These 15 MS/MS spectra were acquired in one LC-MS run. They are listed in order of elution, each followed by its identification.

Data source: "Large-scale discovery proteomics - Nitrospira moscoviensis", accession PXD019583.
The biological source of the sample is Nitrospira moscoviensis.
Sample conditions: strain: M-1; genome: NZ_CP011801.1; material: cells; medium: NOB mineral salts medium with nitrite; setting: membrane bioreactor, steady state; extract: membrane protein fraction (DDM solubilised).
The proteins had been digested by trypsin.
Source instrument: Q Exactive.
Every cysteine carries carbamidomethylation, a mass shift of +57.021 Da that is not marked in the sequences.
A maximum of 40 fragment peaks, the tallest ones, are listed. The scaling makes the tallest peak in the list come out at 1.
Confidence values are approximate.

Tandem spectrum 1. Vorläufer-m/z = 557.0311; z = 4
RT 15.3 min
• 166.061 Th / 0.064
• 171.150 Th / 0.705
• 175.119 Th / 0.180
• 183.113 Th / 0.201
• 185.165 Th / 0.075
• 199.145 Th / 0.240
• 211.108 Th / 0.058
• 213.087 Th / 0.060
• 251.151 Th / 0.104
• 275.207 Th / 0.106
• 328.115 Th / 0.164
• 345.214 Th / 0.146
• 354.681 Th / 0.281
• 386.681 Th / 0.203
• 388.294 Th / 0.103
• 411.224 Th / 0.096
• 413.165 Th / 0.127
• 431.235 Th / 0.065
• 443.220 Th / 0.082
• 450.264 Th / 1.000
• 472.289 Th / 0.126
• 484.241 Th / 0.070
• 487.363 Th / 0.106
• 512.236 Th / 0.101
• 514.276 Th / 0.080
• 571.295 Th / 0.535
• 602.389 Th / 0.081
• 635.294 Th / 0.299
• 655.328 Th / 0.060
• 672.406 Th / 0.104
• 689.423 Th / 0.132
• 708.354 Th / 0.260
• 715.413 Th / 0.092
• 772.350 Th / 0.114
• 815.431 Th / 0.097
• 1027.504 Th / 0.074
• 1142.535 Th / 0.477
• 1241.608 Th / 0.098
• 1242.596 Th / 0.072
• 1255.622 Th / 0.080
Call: VVLVREETSPDDIHGM[+15.9949]NAAR
Conf.: 90%
Runners-up: none close
Marked peaks: a2 at 171.15; y6-CH4SO at 571.30; y6 at 635.29; y7-CH4SO++ at 354.68; y7-CH4SO at 708.35; b2 at 199.15; y7++ at 386.68; y1 at 175.12; internal-PDD at 328.12; y7 at 772.35; y8-CH4SO++ at 411.22; y8++ at 443.22; y5-CH4SO at 514.28; y4 at 431.24

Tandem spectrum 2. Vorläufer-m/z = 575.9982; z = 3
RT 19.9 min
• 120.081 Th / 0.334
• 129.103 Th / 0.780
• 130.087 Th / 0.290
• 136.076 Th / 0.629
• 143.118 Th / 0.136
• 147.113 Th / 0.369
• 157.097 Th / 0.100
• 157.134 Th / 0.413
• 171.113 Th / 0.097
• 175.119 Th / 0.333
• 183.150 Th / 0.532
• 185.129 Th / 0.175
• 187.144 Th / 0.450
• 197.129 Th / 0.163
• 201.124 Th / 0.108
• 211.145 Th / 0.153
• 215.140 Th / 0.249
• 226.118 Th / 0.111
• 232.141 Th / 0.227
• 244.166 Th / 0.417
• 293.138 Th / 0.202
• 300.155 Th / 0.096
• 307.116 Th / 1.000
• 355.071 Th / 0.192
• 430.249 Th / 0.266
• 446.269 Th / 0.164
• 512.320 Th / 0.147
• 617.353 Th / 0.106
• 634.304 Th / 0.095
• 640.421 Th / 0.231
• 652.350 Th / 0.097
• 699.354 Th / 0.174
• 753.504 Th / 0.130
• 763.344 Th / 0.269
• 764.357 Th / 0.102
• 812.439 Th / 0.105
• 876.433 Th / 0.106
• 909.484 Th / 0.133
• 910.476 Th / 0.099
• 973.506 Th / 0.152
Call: IKKGGVGLPIEGM[+15.9949]PWK
Conf.: 90%
Runners-up: none close
Marked peaks: y1-H2O at 129.10; y1 at 147.11; y1-NH3 at 130.09; y6 at 763.34; y3 at 430.25; b7 at 640.42; y6-CH4SO at 699.35; y8-CH4SO at 909.48; b8 at 753.50; y7 at 876.43; y7-CH4SO at 812.44; y5 at 634.30

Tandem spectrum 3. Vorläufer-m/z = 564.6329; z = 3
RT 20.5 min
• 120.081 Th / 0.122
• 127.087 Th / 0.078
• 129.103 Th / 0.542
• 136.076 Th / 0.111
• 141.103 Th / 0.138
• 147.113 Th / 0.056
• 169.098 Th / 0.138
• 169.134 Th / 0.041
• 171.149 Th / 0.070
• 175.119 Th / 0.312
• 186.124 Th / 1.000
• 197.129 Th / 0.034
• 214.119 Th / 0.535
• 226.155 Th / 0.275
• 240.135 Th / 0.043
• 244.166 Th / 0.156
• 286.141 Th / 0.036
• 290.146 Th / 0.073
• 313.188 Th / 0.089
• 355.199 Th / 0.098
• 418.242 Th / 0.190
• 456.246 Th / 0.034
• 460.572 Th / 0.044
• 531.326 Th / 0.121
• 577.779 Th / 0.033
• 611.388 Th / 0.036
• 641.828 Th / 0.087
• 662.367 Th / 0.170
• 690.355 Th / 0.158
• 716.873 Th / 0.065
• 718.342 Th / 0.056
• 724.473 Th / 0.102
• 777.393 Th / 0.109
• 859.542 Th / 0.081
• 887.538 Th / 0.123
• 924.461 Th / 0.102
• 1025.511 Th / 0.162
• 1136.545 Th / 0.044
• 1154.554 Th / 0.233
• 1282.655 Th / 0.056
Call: NVVPKETFDMIKDR
Conf.: 99%
Runners-up: none close
Marked peaks: a2 at 186.12; b2 at 214.12; y1 at 175.12; internal-PK at 226.16; y9 at 1154.55; y3 at 418.24; y5 at 662.37; y8 at 1025.51; y11++ at 690.36; imm. F at 120.08; y4 at 531.33; y6 at 777.39; y7 at 924.46; internal-PKE at 355.20; b3 at 313.19; y10++ at 641.83; y2 at 290.15; y10 at 1282.66; internal-PKETFD at 718.34; y11+++ at 460.57; y9-H2O at 1136.55; internal-VP-CO at 169.13; internal-VP at 197.13; internal-PKET at 456.25; y9++ at 577.78

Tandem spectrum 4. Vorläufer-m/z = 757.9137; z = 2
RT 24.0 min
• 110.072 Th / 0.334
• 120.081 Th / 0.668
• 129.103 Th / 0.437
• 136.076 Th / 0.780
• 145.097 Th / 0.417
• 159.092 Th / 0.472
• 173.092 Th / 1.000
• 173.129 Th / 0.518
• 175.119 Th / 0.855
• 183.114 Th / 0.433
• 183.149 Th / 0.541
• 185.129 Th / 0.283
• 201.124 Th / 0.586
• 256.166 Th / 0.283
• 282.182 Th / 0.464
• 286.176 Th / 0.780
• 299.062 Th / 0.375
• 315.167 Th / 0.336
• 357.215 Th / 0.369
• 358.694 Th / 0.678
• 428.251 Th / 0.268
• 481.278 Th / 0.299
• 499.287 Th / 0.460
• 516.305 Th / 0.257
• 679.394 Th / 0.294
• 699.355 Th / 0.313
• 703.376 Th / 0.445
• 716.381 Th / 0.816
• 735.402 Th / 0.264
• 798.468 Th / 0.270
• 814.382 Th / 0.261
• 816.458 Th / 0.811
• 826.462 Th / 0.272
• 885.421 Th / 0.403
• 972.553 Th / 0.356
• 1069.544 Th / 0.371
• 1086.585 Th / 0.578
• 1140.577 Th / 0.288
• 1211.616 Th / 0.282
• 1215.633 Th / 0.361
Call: VTVENGVLTLQGER
Conf.: 99%
Runners-up: none close
Marked peaks: y1 at 175.12; y7 at 816.46; b2 at 201.12; y10 at 1086.59; a2 at 173.13; b3-H2O at 282.18; y6 at 703.38; b2-H2O at 183.11; y11 at 1215.63; y9 at 972.55
Likely also present: TAIAAALADAENRAR, 2+, precursor 757.41. Ions: b2 at 173.09; b3 at 286.18; b4 at 357.22; b5 at 428.25; b6 at 499.29; y6 at 716.38

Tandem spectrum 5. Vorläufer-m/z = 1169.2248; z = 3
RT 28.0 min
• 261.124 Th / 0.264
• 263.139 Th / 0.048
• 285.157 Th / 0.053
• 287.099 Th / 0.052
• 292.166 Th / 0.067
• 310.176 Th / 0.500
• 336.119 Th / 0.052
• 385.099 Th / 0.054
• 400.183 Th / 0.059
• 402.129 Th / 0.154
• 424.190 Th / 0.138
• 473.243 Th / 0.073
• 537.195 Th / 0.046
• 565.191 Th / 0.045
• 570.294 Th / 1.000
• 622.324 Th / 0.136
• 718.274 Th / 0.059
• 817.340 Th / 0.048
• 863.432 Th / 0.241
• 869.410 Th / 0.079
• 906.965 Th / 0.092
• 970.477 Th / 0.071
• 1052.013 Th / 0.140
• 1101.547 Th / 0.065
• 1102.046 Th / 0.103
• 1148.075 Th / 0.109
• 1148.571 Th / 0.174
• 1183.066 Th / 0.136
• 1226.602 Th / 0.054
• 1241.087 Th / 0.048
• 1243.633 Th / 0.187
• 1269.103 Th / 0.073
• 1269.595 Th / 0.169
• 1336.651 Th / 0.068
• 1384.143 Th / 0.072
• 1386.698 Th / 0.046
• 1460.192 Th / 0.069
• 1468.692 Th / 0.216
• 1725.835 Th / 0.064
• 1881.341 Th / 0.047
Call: GINDGDYVYVDGNPVDRPYRGWKPSDPYYK
Conf.: 90%
Runners-up: none close
Marked peaks: y4 at 570.29; y2 at 310.18; internal-PY at 261.12; b26++ at 1468.69; y19++ isotope at 1148.57; internal-NDGD at 402.13; internal-PYY at 424.19; y19++ at 1148.08; y14++ at 906.97; y7 at 869.41; y3 at 473.24; b26-NH3++ at 1460.19; y22++ at 1336.65; y2-H2O at 292.17; b7-NH3 at 718.27; b4 at 400.18; b3 at 285.16; internal-GDY at 336.12; internal-NDG at 287.10; internal-YV at 263.14; b8-NH3 at 817.34

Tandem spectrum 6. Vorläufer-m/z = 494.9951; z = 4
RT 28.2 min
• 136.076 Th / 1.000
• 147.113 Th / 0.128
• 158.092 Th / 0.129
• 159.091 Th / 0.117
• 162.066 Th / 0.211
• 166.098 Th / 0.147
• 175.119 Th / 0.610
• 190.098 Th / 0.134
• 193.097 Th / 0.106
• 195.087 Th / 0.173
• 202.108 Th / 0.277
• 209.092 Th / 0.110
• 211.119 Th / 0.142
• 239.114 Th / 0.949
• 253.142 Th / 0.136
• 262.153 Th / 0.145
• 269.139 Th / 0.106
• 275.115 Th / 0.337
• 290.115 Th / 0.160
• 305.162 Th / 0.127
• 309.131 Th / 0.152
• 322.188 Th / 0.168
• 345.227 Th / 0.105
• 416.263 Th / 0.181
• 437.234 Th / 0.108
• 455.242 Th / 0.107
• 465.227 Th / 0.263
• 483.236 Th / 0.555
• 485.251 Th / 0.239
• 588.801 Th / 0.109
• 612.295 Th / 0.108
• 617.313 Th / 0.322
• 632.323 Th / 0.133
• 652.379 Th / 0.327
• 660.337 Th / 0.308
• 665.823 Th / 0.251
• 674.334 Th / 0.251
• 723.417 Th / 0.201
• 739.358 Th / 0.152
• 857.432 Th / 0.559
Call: HTPFFNGYRPQFYFR
Conf.: 99%
Runners-up: none close
Marked peaks: imm. Y at 136.08; b2 at 239.11; y1 at 175.12; y6 at 857.43; b4 at 483.24; y9++ at 617.31; b4-H2O at 465.23; y10-NH3++ at 665.82; y10++ at 674.33; y3 at 485.25; y2 at 322.19; y11-NH3++ at 739.36; a2 at 211.12; y4 at 632.32; y1-NH3 at 158.09; y2-NH3 at 305.16; y8++ at 588.80; b5-H2O at 612.30; a4 at 455.24
Likely also present: RIPGLDAVDEAIGR, 3+, precursor 494.61. Ions: y3 at 345.23; y4 at 416.26; b6 at 652.38; y6 at 660.34; b7 at 723.42

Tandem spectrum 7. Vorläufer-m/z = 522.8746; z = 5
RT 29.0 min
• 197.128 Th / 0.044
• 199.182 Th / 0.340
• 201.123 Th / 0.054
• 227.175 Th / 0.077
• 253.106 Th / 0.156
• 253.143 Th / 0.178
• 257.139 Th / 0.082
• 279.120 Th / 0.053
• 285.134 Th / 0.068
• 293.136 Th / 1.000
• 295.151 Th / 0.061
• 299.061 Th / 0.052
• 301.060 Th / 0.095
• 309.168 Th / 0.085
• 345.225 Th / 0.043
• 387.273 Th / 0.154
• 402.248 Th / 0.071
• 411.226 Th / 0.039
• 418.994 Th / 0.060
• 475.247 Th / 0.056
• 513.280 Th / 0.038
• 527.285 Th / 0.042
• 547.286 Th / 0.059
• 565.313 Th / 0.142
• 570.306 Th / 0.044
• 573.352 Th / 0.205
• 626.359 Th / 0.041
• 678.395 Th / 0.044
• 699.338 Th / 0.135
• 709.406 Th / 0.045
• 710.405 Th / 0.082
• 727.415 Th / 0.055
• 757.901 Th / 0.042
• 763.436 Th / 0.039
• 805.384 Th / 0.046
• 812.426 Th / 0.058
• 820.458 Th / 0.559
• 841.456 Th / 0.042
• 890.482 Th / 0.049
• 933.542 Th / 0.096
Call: GREGVAELHFPGLHEEAAHWLVR
Conf.: 90%
Runners-up: none close
Marked peaks: y4 at 573.35; y3 at 387.27; b7 at 699.34; y5 at 710.41; y9-NH3++ at 547.29; b8 at 812.43; b9++ at 475.25; b6 at 570.31; y13++ at 757.90
Likely also present: RADIGLTYIYGIGR, 3+, precursor 523.29. Ions: y3 at 345.23; y4 at 402.25; b5 at 513.28; y5 at 565.31; b6 at 626.36; y6 at 678.40; b7 at 727.42; y7 at 841.46

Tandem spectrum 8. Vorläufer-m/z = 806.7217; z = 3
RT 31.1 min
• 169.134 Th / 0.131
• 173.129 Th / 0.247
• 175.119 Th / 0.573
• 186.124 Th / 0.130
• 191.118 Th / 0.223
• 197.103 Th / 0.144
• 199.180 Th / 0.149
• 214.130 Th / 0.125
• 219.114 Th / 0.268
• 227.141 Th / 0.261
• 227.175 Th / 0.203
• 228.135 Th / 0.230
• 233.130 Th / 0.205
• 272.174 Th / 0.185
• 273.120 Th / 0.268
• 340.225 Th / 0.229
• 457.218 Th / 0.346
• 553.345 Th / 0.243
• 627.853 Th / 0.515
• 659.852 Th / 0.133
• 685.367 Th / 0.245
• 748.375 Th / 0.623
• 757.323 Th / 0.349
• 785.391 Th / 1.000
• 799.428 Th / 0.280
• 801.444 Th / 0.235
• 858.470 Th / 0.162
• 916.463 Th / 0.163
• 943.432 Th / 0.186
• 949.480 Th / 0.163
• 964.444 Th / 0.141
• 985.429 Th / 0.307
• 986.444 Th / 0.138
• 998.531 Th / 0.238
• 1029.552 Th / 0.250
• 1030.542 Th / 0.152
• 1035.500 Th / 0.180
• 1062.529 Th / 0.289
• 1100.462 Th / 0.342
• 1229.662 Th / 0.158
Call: GRQDGQDLDDWLRAEEIVM[+15.9949]R
Conf.: 90%
Runners-up: none close
Marked peaks: parent-CH4SO+++ at 785.39; y1 at 175.12; y10-CH4SO++ at 627.85; b7 at 757.32; b4 at 457.22; b10 at 1100.46; b9 at 985.43; y7-CH4SO at 799.43; b2-NH3 at 197.10; y10++ at 659.85; b2 at 214.13

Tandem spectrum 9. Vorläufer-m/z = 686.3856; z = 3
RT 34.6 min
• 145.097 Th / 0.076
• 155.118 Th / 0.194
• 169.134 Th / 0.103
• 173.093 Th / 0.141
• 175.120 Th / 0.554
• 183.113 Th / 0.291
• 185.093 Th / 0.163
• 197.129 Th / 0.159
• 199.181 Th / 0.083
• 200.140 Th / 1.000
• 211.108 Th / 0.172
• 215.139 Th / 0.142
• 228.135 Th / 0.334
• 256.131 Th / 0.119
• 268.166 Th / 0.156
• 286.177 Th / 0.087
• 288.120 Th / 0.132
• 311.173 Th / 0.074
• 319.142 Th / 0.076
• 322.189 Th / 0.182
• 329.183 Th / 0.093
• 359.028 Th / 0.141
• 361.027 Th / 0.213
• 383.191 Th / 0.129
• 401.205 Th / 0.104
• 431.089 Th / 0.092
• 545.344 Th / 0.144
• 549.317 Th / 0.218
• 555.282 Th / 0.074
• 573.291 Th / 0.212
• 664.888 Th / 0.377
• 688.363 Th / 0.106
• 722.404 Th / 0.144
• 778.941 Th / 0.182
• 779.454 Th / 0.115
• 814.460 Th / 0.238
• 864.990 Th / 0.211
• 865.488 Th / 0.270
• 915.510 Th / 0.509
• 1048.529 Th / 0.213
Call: NLTTALDQSIGRLELGTVR
Conf.: 90%
Runners-up: none close
Marked peaks: a2 at 200.14; y1 at 175.12; y17++ at 915.51; y12++ at 664.89; b2 at 228.14; y16++ isotope at 865.49; y15++ at 814.46; y16++ at 864.99; y14++ at 778.94; b2-NH3 at 211.11; internal-LT-H2O at 197.13; internal-TAL-H2O at 268.17; y5 at 545.34; y13++ at 722.40; internal-LT at 215.14; internal-TA at 173.09; internal-TALD at 401.21; b3 at 329.18; internal-TAL at 286.18; internal-TA-CO at 145.10; b3-H2O at 311.17

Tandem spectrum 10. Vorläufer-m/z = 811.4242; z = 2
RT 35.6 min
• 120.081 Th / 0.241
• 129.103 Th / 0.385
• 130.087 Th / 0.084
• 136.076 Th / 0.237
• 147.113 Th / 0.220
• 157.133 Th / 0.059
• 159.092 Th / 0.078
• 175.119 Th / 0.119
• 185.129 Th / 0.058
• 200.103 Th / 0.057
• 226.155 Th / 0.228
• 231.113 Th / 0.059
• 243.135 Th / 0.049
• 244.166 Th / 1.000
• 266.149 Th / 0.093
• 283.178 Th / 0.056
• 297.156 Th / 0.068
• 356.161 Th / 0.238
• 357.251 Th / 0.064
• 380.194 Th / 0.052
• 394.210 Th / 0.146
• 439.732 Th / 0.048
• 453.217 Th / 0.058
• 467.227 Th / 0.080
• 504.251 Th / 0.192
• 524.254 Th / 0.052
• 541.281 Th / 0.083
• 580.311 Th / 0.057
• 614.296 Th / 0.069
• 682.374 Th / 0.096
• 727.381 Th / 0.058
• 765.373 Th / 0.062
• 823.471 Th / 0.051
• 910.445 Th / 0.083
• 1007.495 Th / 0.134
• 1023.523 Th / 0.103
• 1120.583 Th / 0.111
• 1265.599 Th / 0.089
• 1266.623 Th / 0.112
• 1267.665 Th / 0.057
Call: [-17.0265]-QFPPAQFSHLEIPK
Conf.: 99%
Runners-up: none close
Marked peaks: y2 at 244.17; y1-H2O at 129.10; imm. F at 120.08; b3 at 356.16; y2-H2O at 226.16; y1 at 147.11; internal-PPAQ at 394.21; y12++ at 682.37; internal-PPA at 266.15; b11 at 1265.60; y1-NH3 at 130.09; internal-PPAQF at 541.28; internal-SHLE at 467.23; internal-PAQ at 297.16; y3 at 357.25; a2 at 231.11; b4 at 453.22; internal-AQ at 200.10; b5 at 524.25; internal-HLE at 380.19; y7 at 823.47; internal-LE at 243.14

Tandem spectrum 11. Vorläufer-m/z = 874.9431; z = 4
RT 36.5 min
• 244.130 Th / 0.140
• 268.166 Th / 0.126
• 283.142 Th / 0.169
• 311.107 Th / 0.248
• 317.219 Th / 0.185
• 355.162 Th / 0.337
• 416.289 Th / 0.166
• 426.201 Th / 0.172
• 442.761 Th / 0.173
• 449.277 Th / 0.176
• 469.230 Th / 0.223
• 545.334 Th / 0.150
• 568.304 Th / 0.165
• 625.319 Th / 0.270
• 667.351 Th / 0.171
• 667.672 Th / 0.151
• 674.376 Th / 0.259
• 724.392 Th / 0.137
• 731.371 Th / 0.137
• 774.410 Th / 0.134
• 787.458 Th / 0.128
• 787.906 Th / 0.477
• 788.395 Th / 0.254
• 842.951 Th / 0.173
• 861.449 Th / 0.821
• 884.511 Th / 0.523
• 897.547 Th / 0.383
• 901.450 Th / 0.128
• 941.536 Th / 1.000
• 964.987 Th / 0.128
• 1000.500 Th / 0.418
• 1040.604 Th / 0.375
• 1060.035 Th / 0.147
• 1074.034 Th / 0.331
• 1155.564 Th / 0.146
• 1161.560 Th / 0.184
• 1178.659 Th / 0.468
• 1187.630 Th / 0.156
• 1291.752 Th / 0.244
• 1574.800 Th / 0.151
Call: SFREILDGKYDHLPEQAFYM[+15.9949]VGPIEEVVAK
Conf.: 99%
Runners-up: none close
Marked peaks: y9 at 941.54; b7 at 861.45; y8 at 884.51; b13++ at 787.91; b17++ at 1000.50; y10 at 1040.60; internal-PEQ at 355.16; b18++ at 1074.03; y6 at 674.38; internal-YM[+15.9949] at 311.11; internal-PIEE at 469.23; y3 at 317.22; y8++ at 442.76; internal-PEQA at 426.20; y4 at 416.29; internal-PIEEV at 568.30; y11 at 1187.63; b13 at 1574.80; y5 at 545.33; b19++ at 1155.56; b12++ at 731.37; y7 at 787.46; b16++ at 964.99; b8-NH3 at 901.45; internal-GPI at 268.17

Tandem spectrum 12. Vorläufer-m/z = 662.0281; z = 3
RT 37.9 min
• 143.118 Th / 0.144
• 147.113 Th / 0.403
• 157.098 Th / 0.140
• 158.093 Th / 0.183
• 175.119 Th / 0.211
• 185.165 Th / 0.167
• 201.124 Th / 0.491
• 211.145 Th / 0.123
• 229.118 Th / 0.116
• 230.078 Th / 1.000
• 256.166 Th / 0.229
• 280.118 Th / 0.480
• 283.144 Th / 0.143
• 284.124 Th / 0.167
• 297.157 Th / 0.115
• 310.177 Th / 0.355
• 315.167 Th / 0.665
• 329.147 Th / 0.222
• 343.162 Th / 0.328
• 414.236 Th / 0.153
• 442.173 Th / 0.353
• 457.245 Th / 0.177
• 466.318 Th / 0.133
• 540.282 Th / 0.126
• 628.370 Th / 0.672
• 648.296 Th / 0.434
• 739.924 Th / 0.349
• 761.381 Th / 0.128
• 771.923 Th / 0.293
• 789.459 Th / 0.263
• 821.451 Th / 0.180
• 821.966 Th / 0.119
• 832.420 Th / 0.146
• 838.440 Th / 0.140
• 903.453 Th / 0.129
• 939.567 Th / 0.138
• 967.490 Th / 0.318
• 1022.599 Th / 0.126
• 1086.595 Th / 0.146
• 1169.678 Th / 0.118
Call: GGDIVGVVSVRDLLM[+15.9949]FYK
Conf.: 90%
Runners-up: none close
Marked peaks: b3 at 230.08; a4 at 315.17; y1 at 147.11; y2 at 310.18; y13-CH4SO++ at 739.92; b4 at 343.16; y13++ at 771.92; y14-CH4SO++ at 789.46; internal-VGV at 256.17; y14++ at 821.45; y3 at 457.25; y4-CH4SO at 540.28

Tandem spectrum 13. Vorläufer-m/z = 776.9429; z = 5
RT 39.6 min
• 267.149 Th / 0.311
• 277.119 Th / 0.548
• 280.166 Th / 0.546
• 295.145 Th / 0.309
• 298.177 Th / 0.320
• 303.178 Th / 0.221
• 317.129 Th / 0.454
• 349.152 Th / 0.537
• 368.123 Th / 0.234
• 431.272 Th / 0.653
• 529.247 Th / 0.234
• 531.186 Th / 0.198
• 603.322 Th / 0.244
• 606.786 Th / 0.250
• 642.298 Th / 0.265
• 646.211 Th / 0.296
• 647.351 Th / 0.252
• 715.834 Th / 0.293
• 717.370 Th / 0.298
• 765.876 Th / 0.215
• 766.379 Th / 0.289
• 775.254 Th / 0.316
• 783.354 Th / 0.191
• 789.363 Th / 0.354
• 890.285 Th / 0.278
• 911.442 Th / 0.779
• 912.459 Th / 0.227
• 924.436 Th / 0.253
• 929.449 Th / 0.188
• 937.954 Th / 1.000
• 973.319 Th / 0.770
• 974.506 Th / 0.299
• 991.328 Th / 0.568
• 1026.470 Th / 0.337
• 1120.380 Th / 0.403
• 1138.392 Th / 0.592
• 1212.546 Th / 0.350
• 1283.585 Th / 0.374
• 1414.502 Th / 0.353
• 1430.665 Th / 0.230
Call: DHDYDEDTFFEMGQYIPTVFFAWDGHNGDAGRK
Conf.: 99%
Runners-up: none close
Marked peaks: y17++ at 937.95; y9 at 911.44; b8-H2O at 973.32; y4 at 431.27; b9 at 1138.39; b8 at 991.33; internal-FE at 277.12; internal-PTV-H2O at 280.17; internal-GQY at 349.15; internal-MGQ at 317.13; b9-H2O at 1120.38; y12 at 1283.59; y14++ at 789.36; b11 at 1414.50; y11 at 1212.55; y10 at 1026.47; internal-PTV at 298.18; b6 at 775.25; internal-FF-CO at 267.15; internal-FF at 295.15; y7 at 717.37; b5 at 646.21; y13++ at 715.83; b7 at 890.29; y12++ at 642.30; y11++ at 606.79; y6 at 603.32; b3 at 368.12; y13 at 1430.67; b4 at 531.19; y17-NH3++ at 929.45

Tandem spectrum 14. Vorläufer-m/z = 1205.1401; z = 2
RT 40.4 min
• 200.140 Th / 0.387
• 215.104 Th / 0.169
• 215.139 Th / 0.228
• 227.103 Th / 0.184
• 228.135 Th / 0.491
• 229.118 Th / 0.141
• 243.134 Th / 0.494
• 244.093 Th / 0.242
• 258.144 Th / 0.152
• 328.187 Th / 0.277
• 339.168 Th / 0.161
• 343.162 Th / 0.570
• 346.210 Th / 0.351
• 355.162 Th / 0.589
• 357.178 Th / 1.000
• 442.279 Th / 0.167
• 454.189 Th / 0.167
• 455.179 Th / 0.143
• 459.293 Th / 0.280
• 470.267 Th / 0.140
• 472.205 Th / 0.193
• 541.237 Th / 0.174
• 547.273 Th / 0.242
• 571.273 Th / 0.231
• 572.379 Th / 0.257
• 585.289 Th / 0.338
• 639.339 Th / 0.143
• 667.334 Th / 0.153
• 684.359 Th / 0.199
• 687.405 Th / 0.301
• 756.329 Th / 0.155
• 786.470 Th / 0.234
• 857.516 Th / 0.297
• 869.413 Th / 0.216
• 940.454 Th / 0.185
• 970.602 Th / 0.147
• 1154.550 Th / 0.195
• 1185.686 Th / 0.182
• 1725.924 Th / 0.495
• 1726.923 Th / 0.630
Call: LENIDVPEQWSQLAVDILAQK
Conf.: 99%
Runners-up: none close
Marked peaks: b3 at 357.18; y15 isotope at 1726.92; internal-PEQ at 355.16; internal-NID at 343.16; y15 at 1725.92; b2 at 243.13; internal-NI at 228.14; internal-NI-CO at 200.14; y3 at 346.21; b5 at 585.29; y6 at 687.41; y8 at 857.52; y4 at 459.29; internal-IDV at 328.19; y5 at 572.38; internal-EN at 244.09; y7 at 786.47; a2 at 215.14; b6 at 684.36; internal-ENID at 472.21; internal-PE at 227.10; y11 at 1185.69; internal-DV at 215.10; b3-H2O at 339.17; internal-PEQWSQ at 756.33; b6-NH3 at 667.33; y2-NH3 at 258.14; y9 at 970.60; internal-ID at 229.12; b4 at 470.27

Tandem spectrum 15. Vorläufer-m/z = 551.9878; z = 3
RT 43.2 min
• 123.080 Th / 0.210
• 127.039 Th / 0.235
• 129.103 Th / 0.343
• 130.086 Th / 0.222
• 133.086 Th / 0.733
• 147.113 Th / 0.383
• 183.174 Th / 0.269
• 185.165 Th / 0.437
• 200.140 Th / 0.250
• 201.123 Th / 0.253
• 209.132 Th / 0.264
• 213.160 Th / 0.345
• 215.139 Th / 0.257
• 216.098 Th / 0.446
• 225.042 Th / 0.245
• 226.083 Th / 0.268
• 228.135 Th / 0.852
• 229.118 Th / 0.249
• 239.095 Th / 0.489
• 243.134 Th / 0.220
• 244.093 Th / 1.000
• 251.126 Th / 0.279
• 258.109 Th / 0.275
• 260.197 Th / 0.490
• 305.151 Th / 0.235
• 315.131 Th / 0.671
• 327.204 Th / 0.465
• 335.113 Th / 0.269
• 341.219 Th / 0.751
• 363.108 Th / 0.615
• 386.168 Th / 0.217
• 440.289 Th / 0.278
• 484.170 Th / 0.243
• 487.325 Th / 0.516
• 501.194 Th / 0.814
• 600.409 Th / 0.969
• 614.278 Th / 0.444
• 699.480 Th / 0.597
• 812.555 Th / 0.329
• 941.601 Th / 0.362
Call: NEAADIVELVLNLLK
Conf.: 99%
Runners-up: none close
Marked peaks: b2 at 244.09; y5 at 600.41; internal-LN at 228.14; b5 at 501.19; internal-LNL at 341.22; b3 at 315.13; y6 at 699.48; y4 at 487.33; y2 at 260.20; internal-VLN at 327.20; a2 at 216.10; b6 at 614.28; internal-IV-CO at 185.17; y1 at 147.11; y8 at 941.60; internal-IV at 213.16; y1-H2O at 129.10; y7 at 812.56; internal-LVLN at 440.29; internal-AAD at 258.11; b2-H2O at 226.08; internal-EL-CO at 215.14; internal-DI-CO at 201.12; internal-LN-CO at 200.14; internal-DI at 229.12; b5-NH3 at 484.17; y1-NH3 at 130.09; internal-EL at 243.13; b4 at 386.17